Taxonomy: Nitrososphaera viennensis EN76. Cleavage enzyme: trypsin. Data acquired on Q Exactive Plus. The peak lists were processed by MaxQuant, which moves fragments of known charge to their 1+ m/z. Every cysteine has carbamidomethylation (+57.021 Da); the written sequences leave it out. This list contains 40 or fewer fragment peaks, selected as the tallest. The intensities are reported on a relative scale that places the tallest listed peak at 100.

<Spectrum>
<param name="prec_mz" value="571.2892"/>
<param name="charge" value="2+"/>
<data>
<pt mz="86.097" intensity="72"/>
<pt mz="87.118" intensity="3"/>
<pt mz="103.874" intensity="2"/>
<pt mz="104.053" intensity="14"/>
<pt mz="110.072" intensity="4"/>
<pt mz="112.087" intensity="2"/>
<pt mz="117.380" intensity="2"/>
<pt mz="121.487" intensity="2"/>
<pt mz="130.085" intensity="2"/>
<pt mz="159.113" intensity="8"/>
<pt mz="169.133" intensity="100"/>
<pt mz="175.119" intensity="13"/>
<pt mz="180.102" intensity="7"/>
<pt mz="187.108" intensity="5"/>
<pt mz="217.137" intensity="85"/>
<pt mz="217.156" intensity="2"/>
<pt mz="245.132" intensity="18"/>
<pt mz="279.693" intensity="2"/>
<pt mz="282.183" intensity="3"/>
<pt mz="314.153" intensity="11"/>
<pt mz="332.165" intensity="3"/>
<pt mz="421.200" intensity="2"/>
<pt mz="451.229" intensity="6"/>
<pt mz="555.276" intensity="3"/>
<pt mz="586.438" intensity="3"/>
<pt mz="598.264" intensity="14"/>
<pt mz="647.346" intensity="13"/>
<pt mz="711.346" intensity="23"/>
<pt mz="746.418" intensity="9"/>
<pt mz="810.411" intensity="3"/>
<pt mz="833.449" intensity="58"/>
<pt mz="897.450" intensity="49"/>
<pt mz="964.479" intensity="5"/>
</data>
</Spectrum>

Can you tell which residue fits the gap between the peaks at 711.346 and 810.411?
Gap 99.065: valine (V), residue mass 99.068.

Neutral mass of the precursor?
First m/z − 1.00728, then × 2: 1140.564 Da.

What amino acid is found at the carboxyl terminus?
Arginine, i.e. R.

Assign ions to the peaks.
175.119 -> y1, 451.229 -> y3, 598.264 -> y4, 711.346 -> y5, 810.411 -> y6, 897.450 -> y7, 245.132 -> b2, 332.165 -> b3, 647.346 -> y5-64, 746.418 -> y6-64, 833.449 -> y7-64, 314.153 -> b3-18, 217.137 -> a2, 159.113 -> internal-SV-28, 187.108 -> internal-SV, 86.097 -> imm(L/I), 104.053 -> imm(M), 112.087 -> imm(R-17)

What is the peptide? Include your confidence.
LMSVIM(ox)FER
Certainty: almost certain
Could also be: n/a

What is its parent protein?
Proteasome subunit beta (psmB1, A0A060HGL0), residues 90 to 98.

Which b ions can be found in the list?
b2 and b3.

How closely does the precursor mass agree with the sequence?
The calculated m/z equals 571.2908; accordingly, the error equals -2.9 ppm.